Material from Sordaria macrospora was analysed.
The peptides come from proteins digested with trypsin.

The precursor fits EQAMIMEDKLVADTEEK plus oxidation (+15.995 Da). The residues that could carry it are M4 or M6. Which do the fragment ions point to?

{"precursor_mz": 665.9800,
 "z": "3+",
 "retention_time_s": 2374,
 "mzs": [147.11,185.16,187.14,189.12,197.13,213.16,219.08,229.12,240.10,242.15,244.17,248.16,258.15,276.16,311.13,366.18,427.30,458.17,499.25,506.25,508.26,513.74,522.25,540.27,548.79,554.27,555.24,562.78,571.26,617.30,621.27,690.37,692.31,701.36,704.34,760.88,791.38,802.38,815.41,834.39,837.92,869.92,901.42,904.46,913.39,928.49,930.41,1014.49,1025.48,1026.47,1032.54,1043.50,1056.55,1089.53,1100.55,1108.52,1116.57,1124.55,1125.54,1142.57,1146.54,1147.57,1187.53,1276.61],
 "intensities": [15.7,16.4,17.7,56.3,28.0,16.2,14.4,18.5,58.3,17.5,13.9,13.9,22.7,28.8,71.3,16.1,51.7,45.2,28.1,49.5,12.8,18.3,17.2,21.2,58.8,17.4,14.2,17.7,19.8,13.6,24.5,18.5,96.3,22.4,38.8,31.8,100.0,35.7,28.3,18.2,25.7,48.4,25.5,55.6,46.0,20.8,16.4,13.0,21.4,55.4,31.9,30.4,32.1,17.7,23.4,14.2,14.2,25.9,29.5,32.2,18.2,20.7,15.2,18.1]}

The fragment evidence, y12^2+ at 704.34 and y13^2+ at 760.88, agrees with M4 but not with M6. The residue carrying it is M4: EQAM(+15.99)IMEDKLVADTEEK.

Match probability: 99%
Assignments: y1 = 147.11 | int. LV-CO = 185.16 | int. LV = 213.16 | int. AM(+15.99) = 219.08 | b2-H2O = 240.10 | y2-H2O = 258.15 | y2 = 276.16 | y5^2+ = 311.13 | b4-H2O = 458.17 | y4 = 506.25 | y9-NH3^2+ = 508.26 | b5-H2O = 571.26 | y5 = 621.27 | y6 = 692.31 | y12^2+ = 704.34 | y13^2+ = 760.88 | y7 = 791.38 | y14^2+ = 834.39 | y15-CH4SO^2+ = 837.92 | y15^2+ = 869.92 | y8 = 904.46 | y10 = 1147.57 | b10-H2O = 1187.53 | y11 = 1276.61